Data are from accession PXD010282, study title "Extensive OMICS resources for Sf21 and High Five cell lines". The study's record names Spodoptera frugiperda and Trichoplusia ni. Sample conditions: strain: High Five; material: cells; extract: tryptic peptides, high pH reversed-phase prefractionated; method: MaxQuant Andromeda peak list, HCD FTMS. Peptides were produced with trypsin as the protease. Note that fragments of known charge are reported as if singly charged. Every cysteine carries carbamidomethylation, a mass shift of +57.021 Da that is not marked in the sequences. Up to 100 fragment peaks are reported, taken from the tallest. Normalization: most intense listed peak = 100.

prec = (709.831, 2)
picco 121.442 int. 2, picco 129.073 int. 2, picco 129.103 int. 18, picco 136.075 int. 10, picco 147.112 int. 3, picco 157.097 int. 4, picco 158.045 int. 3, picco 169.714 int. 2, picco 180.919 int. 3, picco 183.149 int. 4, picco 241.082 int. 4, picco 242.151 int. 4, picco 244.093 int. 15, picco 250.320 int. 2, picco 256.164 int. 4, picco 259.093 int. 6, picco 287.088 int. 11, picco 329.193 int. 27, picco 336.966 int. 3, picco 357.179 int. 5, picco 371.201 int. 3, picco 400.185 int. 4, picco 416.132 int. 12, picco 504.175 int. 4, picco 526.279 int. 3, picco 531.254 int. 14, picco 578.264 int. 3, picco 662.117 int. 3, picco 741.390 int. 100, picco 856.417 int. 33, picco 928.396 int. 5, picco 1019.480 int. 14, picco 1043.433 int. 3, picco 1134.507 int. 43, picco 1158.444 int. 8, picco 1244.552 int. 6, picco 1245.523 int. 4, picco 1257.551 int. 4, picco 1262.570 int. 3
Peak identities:
* 329.193 = y3
* 531.254 = y5
* 741.390 = y7
* 371.201 = y7^2
* 856.417 = y8
* 1019.480 = y9
* 1134.507 = y10
* 1262.570 = y11
* 157.097 = b1
* 400.185 = b3
* 1244.552 = b11
* 1245.523 = y11-NH3
* 129.103 = a1
* 244.093 = internal-QD
* 136.075 = Y immonium
Peptide: [Carbamyl]-IQDYDPISDGPR
P(correct): 90%
Mods: carbamylation on the N-terminus; Molecular formula: C60H91N17O23; Bond coverage: 8 of 11; Observed mass: 1417.647 Da